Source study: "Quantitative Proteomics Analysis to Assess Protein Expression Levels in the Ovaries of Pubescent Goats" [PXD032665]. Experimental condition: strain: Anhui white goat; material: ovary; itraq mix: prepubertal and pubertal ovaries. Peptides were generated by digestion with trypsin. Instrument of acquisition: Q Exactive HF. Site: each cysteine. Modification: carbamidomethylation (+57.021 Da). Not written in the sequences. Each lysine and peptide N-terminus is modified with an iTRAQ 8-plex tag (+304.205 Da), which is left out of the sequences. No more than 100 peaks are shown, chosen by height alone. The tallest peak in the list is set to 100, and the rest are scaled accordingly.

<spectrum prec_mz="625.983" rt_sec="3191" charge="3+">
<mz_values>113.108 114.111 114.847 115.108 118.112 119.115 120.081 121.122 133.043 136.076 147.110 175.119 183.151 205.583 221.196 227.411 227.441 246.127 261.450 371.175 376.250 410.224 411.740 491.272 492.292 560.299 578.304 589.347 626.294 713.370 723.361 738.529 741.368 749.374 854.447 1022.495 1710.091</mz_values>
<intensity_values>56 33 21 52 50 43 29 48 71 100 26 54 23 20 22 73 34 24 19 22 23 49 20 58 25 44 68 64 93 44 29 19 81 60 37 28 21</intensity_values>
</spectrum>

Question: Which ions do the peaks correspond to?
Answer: 175.119 -> y1, 492.292 -> y4, 589.347 -> y5, 749.374 -> y6, 1022.495 -> y8, 376.250 -> b1, 491.272 -> b2, 578.304 -> b3, 741.368 -> b4, 854.447 -> b5, 560.299 -> b3-H2O, 723.361 -> b4-H2O, 371.175 -> LCP internal, 133.043 -> C(cam) immonium, 136.076 -> Y immonium, 113.108 -> reporter, 114.111 -> reporter, 115.108 -> reporter, 118.112 -> reporter, 119.115 -> reporter, 121.122 -> reporter

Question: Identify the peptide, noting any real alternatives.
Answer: ADSYICLCPLGFR [99%]

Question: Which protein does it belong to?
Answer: Pikachurin (EGFLAM, A0A452F891), residues 596 to 608; the same sequence is also encoded elsewhere (other genes: 4).